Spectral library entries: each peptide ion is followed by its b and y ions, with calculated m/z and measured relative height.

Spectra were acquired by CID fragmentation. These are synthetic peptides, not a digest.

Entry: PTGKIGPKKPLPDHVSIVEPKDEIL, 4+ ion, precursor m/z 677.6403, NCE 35
199.11 / 1 = b2
245.19 / 2 = y2
249.16 / 1 = b5 2+
256.13 / 1 = b3
260.50 / 3 = b8 3+
303.20 / 1 = b9 3+
309.18 / 1 = y5 2+
326.19 / 1 = b7 2+
373.24 / 1 = b11 3+
374.23 / 1 = y3
384.22 / 2 = b4
390.24 / 3 = b8 2+
422.23 / 1 = y7 2+
443.93 / 2 = b13 3+
454.29 / 16 = b9 2+
460.26 / 1 = y12 3+
489.62 / 12 = b14 3+
497.31 / 2 = b5
522.64 / 100 = b15 3+
528.30 / 3 = y9 2+
530.95 / 2 = y14 3+
551.65 / 23 = b16 3+
554.33 / 3 = b6
559.36 / 6 = b11 2+
568.65 / 2 = y15 3+
571.82 / 4 = y10 2+
589.35 / 44 = b17 3+
607.88 / 2 = b12 2+
621.35 / 6 = y11 2+
622.37 / 50 = b18 3+
643.69 / 8 = y17 3+
651.38 / 5 = b7
665.39 / 22 = b19 3+
665.40 / 22 = b13 2+
686.39 / 2 = y18 3+
689.88 / 2 = y12 2+
697.74 / 4 = b20 3+
714.40 / 35 = y6
733.93 / 14 = b14 2+
737.75 / 2 = y20 3+
740.44 / 12 = b21 3+
775.45 / 4 = y21 3+
779.48 / 18 = b8
783.46 / 11 = b15 2+
795.92 / 4 = y14 2+
818.14 / 4 = y22 3+
821.79 / 67 = b23 3+
826.98 / 8 = b16 2+
837.15 / 11 = y23 3+
843.45 / 15 = y7
852.46 / 1 = y15 2+
870.83 / 11 = y24 3+
883.52 / 14 = b17 2+
900.99 / 25 = y16 2+
907.57 / 7 = b9
933.05 / 13 = b18 2+
942.51 / 23 = y8
965.04 / 2 = y17 2+
997.58 / 34 = b19 2+
1004.63 / 1 = b10
1046.10 / 1 = b20 2+
1055.60 / 6 = y9
1077.61 / 1 = y19 2+
1106.12 / 1 = y20 2+
1117.71 / 1 = b11
1142.63 / 26 = y10
1162.66 / 1 = y21 2+
1167.66 / 1 = b22 2+
1214.76 / 1 = b12
1226.71 / 1 = y22 2+
1232.18 / 1 = b23 2+
1241.70 / 2 = y11
1329.79 / 1 = b13
1378.76 / 1 = y12
1493.78 / 1 = y13
1703.92 / 1 = y15

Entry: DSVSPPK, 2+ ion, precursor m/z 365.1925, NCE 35
147.11 / 5 = y1
203.07 / 29 = b2
244.17 / 11 = y2
264.16 / 7 = y5 2+
302.13 / 17 = b3
307.68 / 7 = y6 2+
341.22 / 37 = y3
389.17 / 15 = b4
428.25 / 100 = y4
486.22 / 3 = b5
527.32 / 61 = y5
583.27 / 3 = b6
614.35 / 1 = y6

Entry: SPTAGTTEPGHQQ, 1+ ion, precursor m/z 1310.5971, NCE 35
412.19 / 5 = y3
469.22 / 1 = y4
566.27 / 100 = y5
695.31 / 3 = y6
745.34 / 8 = b8
796.36 / 5 = y7
842.39 / 2 = b9
897.41 / 3 = y8
899.41 / 3 = b10
954.43 / 15 = y9
1025.46 / 24 = y10
1036.47 / 52 = b11
1126.51 / 47 = y11
1164.53 / 87 = b12
1223.57 / 4 = y12

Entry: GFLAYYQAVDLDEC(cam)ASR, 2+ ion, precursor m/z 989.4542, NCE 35
318.18 / 3 = b3
333.19 / 3 = y3
389.22 / 7 = b4
483.20 / 1 = y8 2+
493.22 / 12 = y4
532.74 / 1 = y9 2+
552.28 / 13 = b5
568.26 / 2 = y10 2+
622.26 / 17 = y5
632.29 / 1 = y11 2+
713.82 / 1 = y12 2+
715.34 / 16 = b6
737.29 / 45 = y6
830.87 / 5 = y14 2+
843.40 / 14 = b7
850.37 / 23 = y7
887.41 / 6 = y15 2+
914.44 / 28 = b8
965.40 / 100 = y8
1013.51 / 33 = b9
1064.47 / 52 = y9
1128.54 / 12 = b10
1135.50 / 52 = y10
1241.62 / 21 = b11
1263.56 / 30 = y11
1356.65 / 10 = b12
1426.63 / 30 = y12
1485.69 / 6 = b13
1589.69 / 12 = y13
1645.72 / 2 = b14
1660.73 / 2 = y14
1716.76 / 6 = b15
1773.81 / 1 = y15
1803.79 / 2 = b16

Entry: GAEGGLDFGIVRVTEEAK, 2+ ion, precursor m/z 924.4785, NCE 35
315.13 / 1 = b4
347.19 / 8 = y3
372.15 / 2 = b5
476.24 / 4 = y4
485.24 / 6 = b6
551.32 / 4 = y10 2+
577.28 / 13 = y5
586.81 / 4 = b12 2+
600.26 / 22 = b7
624.85 / 30 = y11 2+
636.34 / 1 = b13 2+
676.35 / 8 = y6
682.36 / 16 = y12 2+
686.86 / 5 = b14 2+
747.33 / 8 = b8
751.39 / 5 = b15 2+
767.42 / 15 = y14 2+
795.93 / 39 = y15 2+
804.35 / 7 = b9
815.91 / 10 = b16 2+
832.45 / 28 = y7
851.43 / 16 = b17 2+
860.45 / 25 = y16 2+
895.97 / 5 = y17 2+
917.44 / 5 = b10
931.52 / 9 = y8
1044.60 / 6 = y9
1101.63 / 31 = y10
1172.61 / 13 = b12
1248.69 / 100 = y11
1271.67 / 15 = b13
1363.72 / 15 = y12
1372.72 / 11 = b14
1476.81 / 2 = y13
1501.76 / 16 = b15
1533.83 / 1 = y14
1590.85 / 2 = y15
1630.81 / 25 = b16
1701.84 / 11 = b17
1719.89 / 2 = y16

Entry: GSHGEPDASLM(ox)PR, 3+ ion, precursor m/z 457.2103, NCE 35
136.59 / 1 = y2 2+
170.07 / 1 = b4 2+
175.12 / 2 = y1
210.11 / 2 = y3 2+
266.65 / 18 = y4 2+
272.17 / 54 = y2
282.12 / 1 = b3
283.12 / 3 = b6 2+
310.17 / 30 = y5 2+
339.14 / 1 = b4
340.64 / 23 = b7 2+
345.68 / 23 = y6 2+
376.15 / 70 = b8 2+
403.20 / 7 = y7 2+
419.21 / 100 = y3
419.67 / 100 = b9 2+
468.18 / 8 = b5
476.21 / 30 = b10 2+
516.24 / 1 = y9 2+
532.29 / 65 = y4
544.76 / 1 = y10 2+
549.73 / 49 = b11 2+
565.24 / 1 = b6
598.26 / 1 = b12 2+
613.29 / 1 = y11 2+
619.32 / 36 = y5
680.26 / 17 = b7
690.36 / 8 = y6
751.30 / 15 = b8
805.39 / 1 = y7
838.33 / 6 = b9
951.42 / 1 = b10
1098.45 / 1 = b11

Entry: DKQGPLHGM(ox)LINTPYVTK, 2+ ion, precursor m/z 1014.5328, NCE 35
347.23 / 5 = y3
372.19 / 2 = b3
429.21 / 2 = b4
510.29 / 3 = y4
524.81 / 1 = y9 2+
526.26 / 1 = b5
547.28 / 1 = b10 2+
598.32 / 1 = y10 2+
603.82 / 2 = b11 2+
607.34 / 36 = y5
639.35 / 6 = b6
695.36 / 5 = y12 2+
708.39 / 12 = y6
711.36 / 3 = b13 2+
759.89 / 7 = b14 2+
776.40 / 32 = b7
800.43 / 8 = y14 2+
822.44 / 23 = y7
828.94 / 26 = y15 2+
833.43 / 13 = b8
841.42 / 10 = b15 2+
890.96 / 32 = b16 2+
892.97 / 11 = y16 2+
935.52 / 15 = y8
941.48 / 30 = b17 2+
957.02 / 100 = y17 2+
980.46 / 8 = b9
1048.60 / 10 = y9
1093.55 / 7 = b10
1195.64 / 5 = y10
1206.63 / 18 = b11
1252.66 / 33 = y11
1320.67 / 13 = b12
1389.72 / 14 = y12
1421.72 / 22 = b13
1502.80 / 2 = y13
1518.77 / 1 = b14
1599.86 / 6 = y14
1656.88 / 8 = y15
1681.84 / 4 = b15
1780.91 / 3 = b16
1784.94 / 1 = y16
1881.95 / 1 = b17

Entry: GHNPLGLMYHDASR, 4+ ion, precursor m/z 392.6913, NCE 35
155.07 / 1 = b3 2+
167.10 / 1 = y3 2+
175.12 / 1 = y1
195.09 / 1 = b2
195.76 / 1 = y5 3+
203.60 / 1 = b4 2+
250.12 / 1 = y6 3+
260.14 / 11 = b5 2+
262.15 / 1 = y2
288.65 / 1 = b6 2+
293.14 / 1 = y5 2+
293.80 / 1 = y7 3+
309.13 / 1 = b3
331.49 / 6 = y8 3+
333.19 / 1 = y3
345.19 / 2 = b7 2+
350.50 / 4 = y9 3+
374.18 / 6 = b10 3+
374.67 / 6 = y6 2+
388.19 / 1 = y10 3+
406.18 / 8 = b4
410.71 / 2 = b8 2+
412.53 / 1 = b11 3+
420.54 / 1 = y11 3+
440.19 / 9 = y7 2+
448.22 / 1 = y4
458.56 / 1 = y12 3+
465.22 / 1 = b13 3+
492.24 / 1 = b9 2+
496.73 / 6 = y8 2+
504.25 / 1 = y13 3+
519.27 / 2 = b5
525.25 / 100 = y9 2+
560.77 / 1 = b10 2+
576.29 / 1 = b6
581.79 / 1 = y10 2+
585.27 / 1 = y5
618.28 / 1 = b11 2+
630.31 / 1 = y11 2+
687.34 / 1 = y12 2+
689.37 / 1 = b7
748.34 / 1 = y6
879.38 / 1 = y7

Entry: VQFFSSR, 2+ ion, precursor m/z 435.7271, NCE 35
175.12 / 1 = y1
228.13 / 36 = b2
248.63 / 1 = y4 2+
262.15 / 1 = y2
322.16 / 1 = y5 2+
349.18 / 4 = y3
375.20 / 8 = b3
386.19 / 5 = y6 2+
496.25 / 14 = y4
522.27 / 2 = b4
609.30 / 1 = b5
643.32 / 100 = y5
696.34 / 1 = b6
771.38 / 1 = y6